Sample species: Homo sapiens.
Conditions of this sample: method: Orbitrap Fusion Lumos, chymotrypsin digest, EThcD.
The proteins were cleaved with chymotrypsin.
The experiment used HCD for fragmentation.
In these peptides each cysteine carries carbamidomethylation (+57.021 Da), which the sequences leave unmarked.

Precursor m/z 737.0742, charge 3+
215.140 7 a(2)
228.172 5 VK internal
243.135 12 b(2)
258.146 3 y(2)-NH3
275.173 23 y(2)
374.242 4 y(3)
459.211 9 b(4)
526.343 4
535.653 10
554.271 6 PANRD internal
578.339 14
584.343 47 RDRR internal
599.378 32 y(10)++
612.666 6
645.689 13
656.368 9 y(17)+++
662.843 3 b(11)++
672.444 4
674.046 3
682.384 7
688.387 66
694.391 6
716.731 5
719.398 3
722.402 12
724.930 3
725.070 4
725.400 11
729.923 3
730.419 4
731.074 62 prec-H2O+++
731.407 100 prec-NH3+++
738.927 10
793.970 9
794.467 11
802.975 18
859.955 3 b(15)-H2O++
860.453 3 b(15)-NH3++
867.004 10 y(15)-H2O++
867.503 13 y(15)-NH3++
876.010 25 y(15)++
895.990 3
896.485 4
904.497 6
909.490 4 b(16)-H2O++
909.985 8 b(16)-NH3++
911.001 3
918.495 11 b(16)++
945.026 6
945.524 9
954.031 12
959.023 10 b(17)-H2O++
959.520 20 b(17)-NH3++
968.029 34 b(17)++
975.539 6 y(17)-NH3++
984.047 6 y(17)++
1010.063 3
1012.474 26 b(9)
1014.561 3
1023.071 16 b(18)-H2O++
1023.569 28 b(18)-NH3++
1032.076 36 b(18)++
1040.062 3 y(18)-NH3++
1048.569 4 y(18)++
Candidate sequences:
1) IETDPANRDRRTPITVVKQ - 90%
Mods: none; Formula: C93H161N31O31; Explained intensity: 68%; Bond coverage: 8 of 18; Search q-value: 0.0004; Observed mass: 2208.201 Da